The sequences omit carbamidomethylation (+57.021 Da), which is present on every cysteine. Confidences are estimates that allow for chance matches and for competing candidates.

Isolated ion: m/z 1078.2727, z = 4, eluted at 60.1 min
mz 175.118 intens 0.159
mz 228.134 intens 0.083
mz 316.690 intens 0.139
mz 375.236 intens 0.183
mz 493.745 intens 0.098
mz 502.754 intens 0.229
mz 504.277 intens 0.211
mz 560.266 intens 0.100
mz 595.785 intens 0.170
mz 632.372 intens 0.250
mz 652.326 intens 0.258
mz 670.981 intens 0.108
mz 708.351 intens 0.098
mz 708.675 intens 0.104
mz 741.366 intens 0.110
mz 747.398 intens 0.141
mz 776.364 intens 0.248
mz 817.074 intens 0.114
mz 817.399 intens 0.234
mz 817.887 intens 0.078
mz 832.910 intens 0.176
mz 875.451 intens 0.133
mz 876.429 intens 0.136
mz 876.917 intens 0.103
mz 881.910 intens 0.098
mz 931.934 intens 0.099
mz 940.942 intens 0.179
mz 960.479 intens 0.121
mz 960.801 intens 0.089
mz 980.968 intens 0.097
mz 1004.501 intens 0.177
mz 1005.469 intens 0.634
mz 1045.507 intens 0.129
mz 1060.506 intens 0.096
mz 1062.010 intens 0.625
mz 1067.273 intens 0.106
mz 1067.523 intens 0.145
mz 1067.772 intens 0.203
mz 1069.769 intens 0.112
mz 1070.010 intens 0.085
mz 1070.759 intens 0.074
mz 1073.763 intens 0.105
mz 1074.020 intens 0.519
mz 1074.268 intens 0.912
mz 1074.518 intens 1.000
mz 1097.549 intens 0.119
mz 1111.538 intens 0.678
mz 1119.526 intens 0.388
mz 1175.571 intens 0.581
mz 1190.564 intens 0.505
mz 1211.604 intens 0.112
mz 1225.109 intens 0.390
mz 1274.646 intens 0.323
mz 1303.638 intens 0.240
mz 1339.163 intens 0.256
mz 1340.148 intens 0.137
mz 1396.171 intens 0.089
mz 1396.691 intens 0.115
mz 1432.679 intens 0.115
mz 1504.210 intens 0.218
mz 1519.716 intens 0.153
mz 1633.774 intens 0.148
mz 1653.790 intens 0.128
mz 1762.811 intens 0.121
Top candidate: (ac)-MIRQERSTSYQELSEELVQVVENSELADEQDKETVR
Confidence: confident, 99%
Formula: C179H293N51O70S
Calculated monoisotopic mass: 4309.0656 Da
Precursor mass error: -0.9 ppm
Backbone bonds with an ion: 24 of 35
Taxon: Homo sapiens
Observed mass: 4309.062 Da
Stretches of unproven order: M1-S9, Y10-E12, T34-V35
Marked peaks: 175.118 y1 | 375.236 y3 | 504.277 y4 | 632.372 y5 | 316.690 y5 2+ | 747.398 y6 | 875.451 y7 | 1004.501 y8 | 502.754 y8 2+ | 1119.526 y9 | 560.266 y9 2+ | 1190.564 y10 | 595.785 y10 2+ | 1303.638 y11 | 652.326 y11 2+ | 1432.679 y12 | 1519.716 y13 | 1633.774 y14 | 817.399 y14 2+ | 1762.811 y15 | 881.910 y15 2+ | 980.968 y17 2+ | 1060.506 y27 3+ | 776.364 b12 2+ | 832.910 b13 2+ | 876.429 b14 2+ | 940.942 b15 2+ | 1005.469 b16 2+ | 1062.010 b17 2+ | 708.351 b17 3+ | 1111.538 b18 2+ | 741.366 b18 3+ | 1175.571 b19 2+ | 1225.109 b20 2+ | 817.074 b20 3+ | 1274.646 b21 2+ | 1339.163 b22 2+ | 1396.171 b23 2+ | 1504.210 b25 2+ | 1653.790 b28 2+ | 493.745 y8-H2O 2+ | 931.934 b15-H2O 2+ | 1073.763 prec-H2O 4+ | 1074.020 prec-NH3 4+ | 228.134 int(VQ) | 1074.268 prec-NH3 4+ iso1 | 1074.518 prec-NH3 4+ iso2

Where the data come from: Taxonomy: Homo sapiens. Digestion enzyme: trypsin. These are HCD spectra.